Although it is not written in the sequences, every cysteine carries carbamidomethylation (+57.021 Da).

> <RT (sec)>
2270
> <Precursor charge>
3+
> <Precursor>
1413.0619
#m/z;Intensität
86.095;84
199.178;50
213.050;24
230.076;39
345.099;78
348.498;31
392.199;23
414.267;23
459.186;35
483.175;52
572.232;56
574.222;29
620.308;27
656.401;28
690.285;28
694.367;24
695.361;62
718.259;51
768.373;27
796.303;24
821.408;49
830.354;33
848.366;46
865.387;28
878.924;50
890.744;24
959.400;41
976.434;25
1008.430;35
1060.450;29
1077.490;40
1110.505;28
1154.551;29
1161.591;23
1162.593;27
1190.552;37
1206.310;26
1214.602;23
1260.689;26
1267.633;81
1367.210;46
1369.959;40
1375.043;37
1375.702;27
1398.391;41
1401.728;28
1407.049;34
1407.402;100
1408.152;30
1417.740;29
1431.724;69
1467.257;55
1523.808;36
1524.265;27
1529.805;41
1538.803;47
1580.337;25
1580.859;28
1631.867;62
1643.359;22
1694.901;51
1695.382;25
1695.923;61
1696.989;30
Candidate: NDDLNYIQTLLTVSLTLHLLQADEHTLPIAADLMTSSR isolated at M+1, 90%
Formula: C185H303N49O62S
Cleavages seen: 15 of 37
Neutral mass: 4236.164 Da (M+1 peak)
Identified fragments: L/I immonium (86.095) | b2-NH3 (213.050) | b2 (230.076) | b3 (345.099) | b5 (572.232) | y6 (694.367) | b6-NH3 (718.259) | y15++ (821.408) | b7-H2O (830.354) | b7 (848.366) | y16++ (878.924) | b8-NH3 (959.400) | b8 (976.434) | b9-NH3 (1060.450) | b9 (1077.490) | y11 (1161.591) | y11 iso1 (1162.593) | b10 (1190.552) | y25++ (1367.210) | y13 (1375.702) | precursor-NH3+++ (1407.049) | y27++ (1467.257) | y28++ (1523.808) | b27-NH3++ (1529.805) | y29++ (1580.337) | b29++ (1643.359) | y31++ (1694.901)

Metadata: Digest: trypsin. How were the ions fragmented? By CID.